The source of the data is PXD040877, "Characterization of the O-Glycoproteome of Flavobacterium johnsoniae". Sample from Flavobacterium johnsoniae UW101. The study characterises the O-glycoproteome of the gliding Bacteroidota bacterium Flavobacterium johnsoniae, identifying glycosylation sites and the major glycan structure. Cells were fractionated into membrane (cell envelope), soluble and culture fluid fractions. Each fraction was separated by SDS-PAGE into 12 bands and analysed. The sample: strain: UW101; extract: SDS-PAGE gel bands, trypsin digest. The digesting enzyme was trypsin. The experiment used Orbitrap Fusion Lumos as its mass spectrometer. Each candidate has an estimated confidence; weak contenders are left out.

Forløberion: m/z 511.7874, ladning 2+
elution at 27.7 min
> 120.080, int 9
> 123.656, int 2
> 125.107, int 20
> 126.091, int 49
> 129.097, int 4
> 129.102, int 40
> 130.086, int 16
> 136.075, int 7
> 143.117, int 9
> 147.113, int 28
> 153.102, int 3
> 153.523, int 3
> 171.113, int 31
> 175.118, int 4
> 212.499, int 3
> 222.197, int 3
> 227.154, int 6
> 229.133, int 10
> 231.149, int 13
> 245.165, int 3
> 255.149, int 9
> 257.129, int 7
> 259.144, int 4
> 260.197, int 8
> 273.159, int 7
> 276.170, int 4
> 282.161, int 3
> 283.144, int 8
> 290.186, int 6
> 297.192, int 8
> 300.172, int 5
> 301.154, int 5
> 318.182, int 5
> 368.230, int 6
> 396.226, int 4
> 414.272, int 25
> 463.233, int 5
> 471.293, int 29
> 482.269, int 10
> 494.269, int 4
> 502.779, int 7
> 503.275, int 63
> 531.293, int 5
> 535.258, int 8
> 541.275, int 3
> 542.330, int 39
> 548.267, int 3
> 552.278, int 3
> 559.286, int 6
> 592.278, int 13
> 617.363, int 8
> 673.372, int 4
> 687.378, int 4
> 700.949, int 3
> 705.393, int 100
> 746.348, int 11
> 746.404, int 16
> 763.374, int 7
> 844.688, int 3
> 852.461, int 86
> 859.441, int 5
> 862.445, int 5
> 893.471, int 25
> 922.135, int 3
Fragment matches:
705.393 y7
852.461 y8
503.275 parent-NH3^2+
129.102 y1-H2O
542.330 y6
171.113 b1
471.293 y5
147.113 y1
414.272 y4
130.086 y1-NH3
592.278 b5-NH3
746.348 b7-NH3
120.080 immonium F
143.117 a1
535.258 b4-NH3
260.197 y2
502.779 parent-H2O^2+
763.374 b7
136.075 immonium Y
290.186 a2
301.154 b2-NH3
318.182 b2
463.233 b3-H2O
300.172 b2-H2O
859.441 b8-NH3
552.278 b4
Match: (ac)-KFYAGPGLK (confidence 0.90)
Molecular formula: C50H75N11O12; Calculated monoisotopic mass: 1021.5597 Da; Share of listed intensity explained: 67%; Protein: Endonuclease/exonuclease/phosphatase (Fjoh_0074, A5FNW0); Organism: Flavobacterium johnsoniae